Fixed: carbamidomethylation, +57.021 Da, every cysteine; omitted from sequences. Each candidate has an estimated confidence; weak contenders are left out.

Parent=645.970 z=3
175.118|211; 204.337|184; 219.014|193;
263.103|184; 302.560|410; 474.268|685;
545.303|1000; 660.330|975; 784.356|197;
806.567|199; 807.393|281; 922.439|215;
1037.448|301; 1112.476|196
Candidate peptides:
  QDEADKLVDDFDAAVER - 0.90
Chemical formula: C81H126N22O33
Theoretical neutral mass: 1934.8858 Da
Intensity explained: 77%
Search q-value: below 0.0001
Ions assigned:
175.118|211 [y1]; 204.337|184 [?]; 219.014|193 [?];
263.103|184 [int(DF)]; 302.560|410 [?]; 474.268|685 [y4];
545.303|1000 [y5]; 660.330|975 [y6]; 784.356|197 [?];
806.567|199 [?]; 807.393|281 [y7]; 922.439|215 [y8];
1037.448|301 [y9]; 1112.476|196 [b10-NH3]

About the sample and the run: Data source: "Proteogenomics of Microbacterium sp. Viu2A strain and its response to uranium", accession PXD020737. Taxon: Microbacterium sp. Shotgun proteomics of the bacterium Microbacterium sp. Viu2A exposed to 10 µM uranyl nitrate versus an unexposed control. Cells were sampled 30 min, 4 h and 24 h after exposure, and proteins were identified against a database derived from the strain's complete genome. Experimental condition: strain: Viu2A. Enzymatic digestion was performed using trypsin. Analysis was carried out on Q Exactive HF.